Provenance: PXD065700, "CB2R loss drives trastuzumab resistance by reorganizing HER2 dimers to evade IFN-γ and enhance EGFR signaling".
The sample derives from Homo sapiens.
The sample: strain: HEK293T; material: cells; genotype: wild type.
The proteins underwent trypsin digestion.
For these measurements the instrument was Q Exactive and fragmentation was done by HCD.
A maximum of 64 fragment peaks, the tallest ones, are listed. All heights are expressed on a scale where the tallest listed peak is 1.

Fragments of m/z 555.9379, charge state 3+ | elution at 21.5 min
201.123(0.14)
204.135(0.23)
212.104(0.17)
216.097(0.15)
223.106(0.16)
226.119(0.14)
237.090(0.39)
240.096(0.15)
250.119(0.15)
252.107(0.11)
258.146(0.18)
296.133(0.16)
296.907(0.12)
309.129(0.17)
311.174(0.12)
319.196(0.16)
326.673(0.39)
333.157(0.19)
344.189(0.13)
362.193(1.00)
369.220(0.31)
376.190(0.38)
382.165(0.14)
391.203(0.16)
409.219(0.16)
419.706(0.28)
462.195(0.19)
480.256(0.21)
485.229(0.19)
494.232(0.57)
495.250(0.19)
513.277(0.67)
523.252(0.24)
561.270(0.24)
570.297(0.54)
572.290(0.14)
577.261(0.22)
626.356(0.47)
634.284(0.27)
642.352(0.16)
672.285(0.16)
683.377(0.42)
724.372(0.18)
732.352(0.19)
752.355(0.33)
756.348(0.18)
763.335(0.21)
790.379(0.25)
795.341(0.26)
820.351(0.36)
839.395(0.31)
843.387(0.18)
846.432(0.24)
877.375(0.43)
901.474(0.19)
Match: M[+15.9949]KETAENYLGH[+57.0215]TAK
Confidence in the match: outside chance
Other candidates: M[+15.9949]K[+57.0215]ETAENYLGHTAK, outside chance; [+57.0215]-M[+15.9949]KETAENYLGHTAK, outside chance
The peaks do not settle the modification site.
Ion assignments, assuming the first:
- y2-NH3, 201.123
- y3, 319.196
- y4, 513.277
- y5, 570.297
- b5, 577.261
- y6, 683.377
- b7-CH4SO, 756.348
- b7, 820.351
- y7, 846.432